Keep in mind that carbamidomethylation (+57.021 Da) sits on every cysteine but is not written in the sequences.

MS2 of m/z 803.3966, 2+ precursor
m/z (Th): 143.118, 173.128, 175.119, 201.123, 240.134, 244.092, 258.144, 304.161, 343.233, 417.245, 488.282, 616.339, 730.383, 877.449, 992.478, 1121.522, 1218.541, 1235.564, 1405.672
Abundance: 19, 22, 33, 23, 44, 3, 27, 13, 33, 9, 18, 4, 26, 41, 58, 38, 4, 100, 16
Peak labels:
  175.119 y1+
  304.161 y2+
  417.245 y3+
  488.282 y4+
  616.339 y5+
  730.383 y6+
  877.449 y7+
  992.478 y8+
  1121.522 y9+
  1235.564 y10+
  1405.672 y12+
  201.123 b2+
  258.144 b3+
  1218.541 y10-NH3+
  240.134 b3-H2O+
  173.128 a2+
  244.092 internal NE
Best match: VTGINEDFNQALER (confident)
Modifications: none
Elemental formula: C68H108N20O25
Explained intensity: 90%
Bonds covered: 12 of 13
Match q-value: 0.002
Precursor neutral mass: 1604.779 Da
Residues the ladder does not order: V1-T2

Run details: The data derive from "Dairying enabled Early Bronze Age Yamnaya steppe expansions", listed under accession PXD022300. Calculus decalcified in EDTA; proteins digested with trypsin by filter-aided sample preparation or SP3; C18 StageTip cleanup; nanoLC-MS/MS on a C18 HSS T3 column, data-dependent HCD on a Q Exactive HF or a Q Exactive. Conditions of this sample: organism: Homo sapiens; material: dental calculus (ancient). Digest: trypsin. Acquisition was done on Q Exactive HF.